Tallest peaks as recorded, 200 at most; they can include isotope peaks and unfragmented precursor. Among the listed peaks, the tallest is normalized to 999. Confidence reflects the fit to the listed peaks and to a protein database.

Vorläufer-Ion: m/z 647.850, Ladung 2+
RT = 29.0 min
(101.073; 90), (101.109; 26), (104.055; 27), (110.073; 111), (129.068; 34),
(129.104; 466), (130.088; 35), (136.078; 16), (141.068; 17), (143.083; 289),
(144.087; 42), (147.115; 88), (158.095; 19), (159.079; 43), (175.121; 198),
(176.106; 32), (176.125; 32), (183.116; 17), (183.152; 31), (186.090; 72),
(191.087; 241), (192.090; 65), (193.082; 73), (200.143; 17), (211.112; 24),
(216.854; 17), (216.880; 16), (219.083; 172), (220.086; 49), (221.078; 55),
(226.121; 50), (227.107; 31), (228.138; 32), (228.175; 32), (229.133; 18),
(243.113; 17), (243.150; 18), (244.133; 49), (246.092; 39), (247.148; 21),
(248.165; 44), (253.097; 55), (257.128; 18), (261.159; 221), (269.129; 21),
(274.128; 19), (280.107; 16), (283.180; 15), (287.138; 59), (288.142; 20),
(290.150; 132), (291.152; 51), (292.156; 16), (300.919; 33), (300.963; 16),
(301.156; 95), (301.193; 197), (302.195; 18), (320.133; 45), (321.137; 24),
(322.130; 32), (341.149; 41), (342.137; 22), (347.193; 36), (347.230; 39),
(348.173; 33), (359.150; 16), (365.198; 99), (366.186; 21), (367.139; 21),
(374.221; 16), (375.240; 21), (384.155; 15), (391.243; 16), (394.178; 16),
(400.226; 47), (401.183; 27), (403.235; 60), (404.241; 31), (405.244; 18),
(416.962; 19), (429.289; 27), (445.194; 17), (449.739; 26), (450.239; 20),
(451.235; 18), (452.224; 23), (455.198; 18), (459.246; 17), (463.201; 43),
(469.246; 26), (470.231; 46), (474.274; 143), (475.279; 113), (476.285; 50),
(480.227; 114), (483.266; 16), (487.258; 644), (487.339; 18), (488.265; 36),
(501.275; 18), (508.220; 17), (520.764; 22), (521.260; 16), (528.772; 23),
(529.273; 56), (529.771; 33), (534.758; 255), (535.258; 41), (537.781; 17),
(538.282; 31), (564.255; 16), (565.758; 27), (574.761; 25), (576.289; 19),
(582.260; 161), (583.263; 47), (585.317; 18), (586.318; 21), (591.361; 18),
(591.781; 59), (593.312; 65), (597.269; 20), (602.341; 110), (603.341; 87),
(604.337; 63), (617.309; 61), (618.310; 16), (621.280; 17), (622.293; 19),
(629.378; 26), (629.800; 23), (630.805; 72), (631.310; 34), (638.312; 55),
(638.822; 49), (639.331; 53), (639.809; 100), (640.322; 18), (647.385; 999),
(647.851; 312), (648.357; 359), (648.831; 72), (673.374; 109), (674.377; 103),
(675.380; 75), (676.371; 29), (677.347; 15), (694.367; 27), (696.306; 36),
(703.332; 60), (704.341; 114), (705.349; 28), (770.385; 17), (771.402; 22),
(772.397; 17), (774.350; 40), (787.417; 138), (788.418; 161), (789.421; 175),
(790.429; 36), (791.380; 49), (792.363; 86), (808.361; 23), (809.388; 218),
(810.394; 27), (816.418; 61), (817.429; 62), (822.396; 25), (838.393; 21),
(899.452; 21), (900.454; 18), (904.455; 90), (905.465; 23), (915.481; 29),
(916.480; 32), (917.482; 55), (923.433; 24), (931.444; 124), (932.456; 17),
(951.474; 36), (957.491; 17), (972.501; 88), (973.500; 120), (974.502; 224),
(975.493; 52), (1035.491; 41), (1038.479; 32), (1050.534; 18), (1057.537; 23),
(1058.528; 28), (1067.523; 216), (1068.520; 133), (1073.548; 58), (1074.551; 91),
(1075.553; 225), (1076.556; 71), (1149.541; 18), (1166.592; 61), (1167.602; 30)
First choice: KVYSLSGGEAQR (0.90)
Formula: C55H91N17O19
Calculated monoisotopic mass: 1293.6677 Da
Matched intensity: 17%
Backbone bonds with an ion: 8 of 11
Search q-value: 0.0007
Order taken from the database: G7-E9, A10-Q11
Matched peaks: 101.073 immonium Q; 101.109 a1; 136.078 immonium Y; 158.095 y1-NH3; 175.121 y1; 176.125 y1 isotope; 228.175 b2; 374.221 y3; 391.243 b3; 591.361 b5; 617.309 y6; 618.310 y6 isotope; 639.331 p-NH3++; 647.851 p++; 648.357 p++ isotope; 704.341 y7; 705.349 y7 isotope; 817.429 y8; 904.455 y9; 905.465 y9 isotope; 974.502 b10-H2O; 975.493 b10-NH3; 1067.523 y10; 1068.520 y10 isotope; 1166.592 y11; 1167.602 y11 isotope
Probable second peptide in the scan: LNHDLTDPENK (2+, m/z 648.32): 147.115 y1; 228.138 b2; 261.159 y2; 365.198 b3; 480.227 b4; 487.258 y4; 593.312 b5; 703.332 y6; 809.388 b7; 816.418 y7; 931.444 y8; 1035.491 b9

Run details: The sample: material: bacterial cells; medium: meat simulation medium; time: exponential growth phase. The digesting enzyme was trypsin. Fragment spectra were generated by HCD and measured on Q Exactive HF-X.